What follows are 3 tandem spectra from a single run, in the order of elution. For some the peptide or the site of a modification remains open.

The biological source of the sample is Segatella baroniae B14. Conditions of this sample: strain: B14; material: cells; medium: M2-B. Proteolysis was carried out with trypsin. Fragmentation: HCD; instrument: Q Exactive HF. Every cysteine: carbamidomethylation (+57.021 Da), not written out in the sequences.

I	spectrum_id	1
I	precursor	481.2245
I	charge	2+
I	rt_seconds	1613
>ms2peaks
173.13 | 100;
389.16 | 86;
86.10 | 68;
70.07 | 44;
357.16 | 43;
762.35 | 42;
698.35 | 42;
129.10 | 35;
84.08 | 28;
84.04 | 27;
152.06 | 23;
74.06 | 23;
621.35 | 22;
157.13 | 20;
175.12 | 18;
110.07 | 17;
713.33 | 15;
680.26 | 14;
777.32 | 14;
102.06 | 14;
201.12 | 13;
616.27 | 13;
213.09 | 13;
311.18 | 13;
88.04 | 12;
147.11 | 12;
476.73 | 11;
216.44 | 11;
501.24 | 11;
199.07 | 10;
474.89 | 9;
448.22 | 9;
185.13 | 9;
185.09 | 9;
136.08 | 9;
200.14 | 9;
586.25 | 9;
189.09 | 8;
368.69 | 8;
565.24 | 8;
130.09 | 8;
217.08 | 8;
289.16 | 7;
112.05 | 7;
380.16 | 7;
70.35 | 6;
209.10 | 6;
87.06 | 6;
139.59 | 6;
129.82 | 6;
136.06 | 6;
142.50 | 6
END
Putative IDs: unknown
Neutral mass: 960.434 Da

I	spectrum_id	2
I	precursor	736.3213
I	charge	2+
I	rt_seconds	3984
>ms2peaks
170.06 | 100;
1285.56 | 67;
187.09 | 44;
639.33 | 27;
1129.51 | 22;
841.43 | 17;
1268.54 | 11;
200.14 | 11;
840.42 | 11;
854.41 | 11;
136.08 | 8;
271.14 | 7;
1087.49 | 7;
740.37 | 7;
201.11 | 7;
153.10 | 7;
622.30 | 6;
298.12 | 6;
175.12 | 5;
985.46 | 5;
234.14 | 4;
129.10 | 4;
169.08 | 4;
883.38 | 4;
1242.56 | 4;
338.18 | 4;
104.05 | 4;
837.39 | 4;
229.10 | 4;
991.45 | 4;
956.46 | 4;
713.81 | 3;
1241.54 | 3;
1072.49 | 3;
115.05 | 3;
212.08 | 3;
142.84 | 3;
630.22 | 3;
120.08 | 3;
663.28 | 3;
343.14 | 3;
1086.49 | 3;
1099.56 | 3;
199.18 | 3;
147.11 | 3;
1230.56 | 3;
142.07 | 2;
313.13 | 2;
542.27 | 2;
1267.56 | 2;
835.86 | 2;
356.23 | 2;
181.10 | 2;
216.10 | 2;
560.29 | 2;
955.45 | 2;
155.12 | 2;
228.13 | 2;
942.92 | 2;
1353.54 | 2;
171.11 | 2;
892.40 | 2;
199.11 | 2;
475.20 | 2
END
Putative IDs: unknown
Neutral mass: 1470.628 Da

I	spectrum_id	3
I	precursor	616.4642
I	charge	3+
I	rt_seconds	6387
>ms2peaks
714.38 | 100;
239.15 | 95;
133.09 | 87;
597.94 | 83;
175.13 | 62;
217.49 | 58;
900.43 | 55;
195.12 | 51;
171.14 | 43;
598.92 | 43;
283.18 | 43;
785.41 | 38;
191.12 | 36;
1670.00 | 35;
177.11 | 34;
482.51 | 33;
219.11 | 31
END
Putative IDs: unassigned
Neutral mass: 1846.371 Da